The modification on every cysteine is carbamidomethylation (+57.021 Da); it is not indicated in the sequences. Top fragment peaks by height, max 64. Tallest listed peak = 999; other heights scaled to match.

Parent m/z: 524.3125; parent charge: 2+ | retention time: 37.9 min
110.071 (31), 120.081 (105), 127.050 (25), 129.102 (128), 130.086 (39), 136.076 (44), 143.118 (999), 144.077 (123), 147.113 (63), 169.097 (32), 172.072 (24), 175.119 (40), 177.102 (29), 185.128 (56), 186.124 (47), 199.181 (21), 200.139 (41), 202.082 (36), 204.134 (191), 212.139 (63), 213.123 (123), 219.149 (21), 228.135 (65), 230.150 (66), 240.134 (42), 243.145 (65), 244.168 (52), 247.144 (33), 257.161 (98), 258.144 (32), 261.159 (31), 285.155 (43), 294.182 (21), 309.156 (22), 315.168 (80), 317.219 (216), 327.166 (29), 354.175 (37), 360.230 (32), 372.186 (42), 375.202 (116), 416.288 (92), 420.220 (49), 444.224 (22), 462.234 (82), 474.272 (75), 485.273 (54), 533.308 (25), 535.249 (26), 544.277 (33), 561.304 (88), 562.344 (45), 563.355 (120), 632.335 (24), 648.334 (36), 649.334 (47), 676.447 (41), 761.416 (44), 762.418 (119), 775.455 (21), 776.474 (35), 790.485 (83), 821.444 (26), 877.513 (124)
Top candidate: AKGDFIVLGK, probability 90% or AKGDIFVLGK, probability 10%
PTMs: none
Molecular formula: C49H82N12O13
Monoisotopic mass: 1046.6124 Da
Error: -1.9 ppm
Matched intensity: 25%
Bonds covered: 7 of 9
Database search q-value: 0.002
Taxon: Equus caballus
Neutral mass: 1046.610 Da
Order not shown by the fragments: A1-K2, F5-I6
Peaks accounted for (best match): [(147.113, "y1+ +K"), (204.134, "y2+ +G"), (317.219, "y3+ +L"), (416.288, "y4+ +V"), (200.139, "b2+ +AK"), (257.161, "b3+ +G"), (372.186, "b4+ +D"), (632.335, "b6+ +FI"), (129.102, "y1-H2O+"), (130.086, "y1-NH3+"), (186.124, "y2-H2O+"), (240.134, "b3-NH3+"), (354.175, "b4-H2O+"), (360.230, "int(FIV)"), (120.081, "F immonium")]

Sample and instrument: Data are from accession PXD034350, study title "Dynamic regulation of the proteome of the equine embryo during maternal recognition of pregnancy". The sample was taken from Equus caballus. Experimental condition: material: embryo (conceptus). The digestion used trypsin. MS instrument: Q Exactive HF | fragmentation: HCD.